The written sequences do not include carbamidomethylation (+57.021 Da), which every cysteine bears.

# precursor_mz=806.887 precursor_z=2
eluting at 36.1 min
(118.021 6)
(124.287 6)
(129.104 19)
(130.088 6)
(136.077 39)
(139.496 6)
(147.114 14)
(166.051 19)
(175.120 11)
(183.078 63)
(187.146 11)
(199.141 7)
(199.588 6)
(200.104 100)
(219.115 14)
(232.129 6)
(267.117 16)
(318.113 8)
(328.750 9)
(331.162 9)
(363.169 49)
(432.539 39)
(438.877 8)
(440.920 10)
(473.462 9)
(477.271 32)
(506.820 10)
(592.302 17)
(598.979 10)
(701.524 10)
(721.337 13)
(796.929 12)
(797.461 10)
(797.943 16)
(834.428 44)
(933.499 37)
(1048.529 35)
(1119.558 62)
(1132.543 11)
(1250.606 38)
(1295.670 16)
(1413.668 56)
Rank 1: AQYMADVLEDSKDK - 99%
Mods: none; Calculated mass: 1611.7450 Da; Intensity explained: 70%; Bond coverage: 10 of 13
Assigned peaks: 129.104: y1-H2O; 130.088: y1-NH3; 136.077: immonium Y; 147.114: y1; 183.078: b2-NH3; 200.104: b2; 318.113: internal MAD; 331.162: internal DSK; 363.169: b3; 477.271: y4; 592.302: y5; 721.337: y6; 834.428: y7; 933.499: y8; 1048.529: y9; 1119.558: y10; 1250.606: y11; 1413.668: y12

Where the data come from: The biological source of the sample is Homo sapiens. Ions fragmented via HCD.